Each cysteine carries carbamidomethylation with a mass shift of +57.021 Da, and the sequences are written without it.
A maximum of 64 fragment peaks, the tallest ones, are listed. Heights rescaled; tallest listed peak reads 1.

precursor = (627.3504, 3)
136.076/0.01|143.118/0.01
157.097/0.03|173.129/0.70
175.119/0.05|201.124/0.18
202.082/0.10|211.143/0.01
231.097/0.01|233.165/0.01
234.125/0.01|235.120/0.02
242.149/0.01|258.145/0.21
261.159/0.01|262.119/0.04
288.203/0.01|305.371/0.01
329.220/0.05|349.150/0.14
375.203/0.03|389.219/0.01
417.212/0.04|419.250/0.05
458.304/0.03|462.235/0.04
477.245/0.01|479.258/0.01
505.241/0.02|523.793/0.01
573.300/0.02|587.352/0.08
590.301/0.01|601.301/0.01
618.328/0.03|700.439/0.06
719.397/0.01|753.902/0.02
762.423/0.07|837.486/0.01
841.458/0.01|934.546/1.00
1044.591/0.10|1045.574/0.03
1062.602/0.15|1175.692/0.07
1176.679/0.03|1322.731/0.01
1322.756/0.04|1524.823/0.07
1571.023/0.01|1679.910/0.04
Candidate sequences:
  SIGVSNFLQPHLEAVLR, 99%
Modifications: none | Elemental formula: C85H138N24O24 | Monoisotopic mass: 1879.0316 Da | Precursor mass error: -1.2 ppm | Cleavages seen: 13 of 16 | Taxon: Verticillium dahliae | Neutral mass: 1879.029 Da
Identified fragments: 175.119 is y(1), 288.203 is y(2), 458.304 is y(4), 587.352 is y(5), 700.439 is y(6), 837.486 is y(7), 419.250 is y(7)++, 934.546 is y(8), 1062.602 is y(9), 1175.692 is y(10), 1322.756 is y(11), 762.423 is y(13)++, 1679.910 is y(15), 201.124 is b(2), 258.145 is b(3), 1044.591 is y(9)-H2O, 1045.574 is y(9)-NH3, 753.902 is y(13)-NH3++, 173.129 is a(2), 157.097 is internal GV, 202.082 is internal SN, 233.165 is internal FL-CO, 234.125 is internal NF-CO, 235.120 is internal PH, 242.149 is internal LQ, 261.159 is internal FL, 262.119 is internal NF, 349.150 is internal SNF, 375.203 is internal NFL, 389.219 is internal FLQ, 462.235 is internal SNFL, 477.245 is internal PHLE

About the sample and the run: Species of origin: Verticillium dahliae JR2. Sample conditions: strain: JR2; material: mycelium; medium: simulated xylem medium; time: 2 days; extract: GFP pull-down eluate. The proteins underwent trypsin digestion. Instrument of acquisition: Q Exactive HF. These are deconvoluted peaks, so an ion of higher charge, the precursor included, can appear at its 1+ m/z.